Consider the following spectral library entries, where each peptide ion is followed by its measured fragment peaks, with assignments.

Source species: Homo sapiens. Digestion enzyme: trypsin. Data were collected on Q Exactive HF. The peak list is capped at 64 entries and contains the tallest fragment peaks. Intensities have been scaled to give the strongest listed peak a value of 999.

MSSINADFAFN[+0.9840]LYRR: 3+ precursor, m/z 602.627
Masse 129.102, Int. 999
Masse 130.065, Int. 599
Masse 130.086, Int. 376
Masse 136.076, Int. 786 <immonium Y>
Masse 143.118, Int. 230
Masse 146.063, Int. 253
Masse 147.113, Int. 500
Masse 158.092, Int. 251 <y1-NH3>
Masse 171.113, Int. 104
Masse 171.149, Int. 127
Masse 173.129, Int. 343
Masse 175.119, Int. 654 <y1>
Masse 178.053, Int. 258
Masse 185.165, Int. 129
Masse 186.088, Int. 108
Masse 191.084, Int. 283 <a2>
Masse 201.124, Int. 332
Masse 210.025, Int. 126
Masse 213.087, Int. 252
Masse 219.080, Int. 106 <b2>
Masse 219.150, Int. 129
Masse 226.118, Int. 108
Masse 228.134, Int. 450
Masse 235.145, Int. 120
Masse 243.134, Int. 226
Masse 244.165, Int. 132
Masse 247.143, Int. 113
Masse 261.159, Int. 111
Masse 263.103, Int. 259
Masse 288.101, Int. 275 <b3-H2O>
Masse 300.154, Int. 105
Masse 302.097, Int. 333
Masse 341.217, Int. 122
Masse 355.197, Int. 137
Masse 356.217, Int. 106
Masse 376.185, Int. 441 <int FN[+0.9840]L>
Masse 406.144, Int. 105
Masse 415.182, Int. 319
Masse 489.276, Int. 140
Masse 514.253, Int. 114
Masse 517.309, Int. 103
Masse 544.285, Int. 524 <y8(2+)>
Masse 570.313, Int. 114
Masse 580.285, Int. 659
Masse 607.359, Int. 255 <y4>
Masse 637.319, Int. 131 <y10(2+)>
Masse 680.375, Int. 466
Masse 689.318, Int. 123
Masse 694.345, Int. 649 <y11(2+)>
Masse 703.387, Int. 291
Masse 717.347, Int. 121
Masse 726.384, Int. 111
Masse 727.270, Int. 127
Masse 793.463, Int. 591
Masse 794.397, Int. 483 <y13(2+)>
Masse 828.914, Int. 105 <y14-H2O(2+)>
Masse 837.913, Int. 607 <y14(2+)>
Masse 838.417, Int. 701 <y14(2+) iso1>
Masse 850.455, Int. 144
Masse 862.412, Int. 104
Masse 892.525, Int. 914
Masse 991.588, Int. 564
Masse 992.604, Int. 130
Masse 1104.674, Int. 130
Confidence: 95%